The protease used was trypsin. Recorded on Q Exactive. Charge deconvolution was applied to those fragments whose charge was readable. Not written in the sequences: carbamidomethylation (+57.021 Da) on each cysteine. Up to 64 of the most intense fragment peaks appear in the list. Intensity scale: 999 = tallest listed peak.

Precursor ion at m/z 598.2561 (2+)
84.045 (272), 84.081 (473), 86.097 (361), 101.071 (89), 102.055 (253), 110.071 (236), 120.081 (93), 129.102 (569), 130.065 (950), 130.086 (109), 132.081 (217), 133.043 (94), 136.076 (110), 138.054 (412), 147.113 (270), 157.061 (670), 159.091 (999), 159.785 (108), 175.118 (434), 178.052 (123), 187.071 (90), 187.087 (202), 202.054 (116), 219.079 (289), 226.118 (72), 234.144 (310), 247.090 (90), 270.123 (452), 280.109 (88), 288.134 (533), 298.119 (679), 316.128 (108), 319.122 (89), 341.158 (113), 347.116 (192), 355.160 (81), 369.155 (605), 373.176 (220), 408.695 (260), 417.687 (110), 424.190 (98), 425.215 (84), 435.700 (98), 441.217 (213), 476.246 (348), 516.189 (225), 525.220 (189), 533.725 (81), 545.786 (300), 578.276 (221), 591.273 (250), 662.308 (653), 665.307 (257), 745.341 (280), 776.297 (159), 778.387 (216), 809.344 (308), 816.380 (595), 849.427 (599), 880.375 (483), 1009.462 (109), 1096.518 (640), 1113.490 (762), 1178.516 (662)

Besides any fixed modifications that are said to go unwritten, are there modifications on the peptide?
Yes; oxidation on M4.

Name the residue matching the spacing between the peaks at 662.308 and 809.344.
The two peaks differ by 147.036; this matches methionine (M) with oxidation, residue mass 147.035.

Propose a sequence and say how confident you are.
EWAM[Oxidation]ADNQSK 0.99

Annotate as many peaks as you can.
147.11 -> y1, 234.14 -> y2, 476.25 -> y4, 591.27 -> y5, 662.31 -> y6, 809.34 -> y7, 880.38 -> y8, 533.73 -> y9^2, 316.13 -> b2, 129.10 -> y1-18, 130.09 -> y1-17, 745.34 -> y7-64, 816.38 -> y8-64, 525.22 -> y9-17^2, 298.12 -> b2-18, 369.16 -> b3-18, 516.19 -> b4-18, 102.06 -> a1, 288.13 -> a2, 84.05 -> Imm-E-18, 84.08 -> Imm-K-17, 101.07 -> Imm-Q, 159.09 -> Imm-W

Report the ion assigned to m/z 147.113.
m/z 147.113 is y1: the last residue (K), charge 1+.

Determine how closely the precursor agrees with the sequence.
Calculated m/z: 598.2560; error: +0.1 ppm.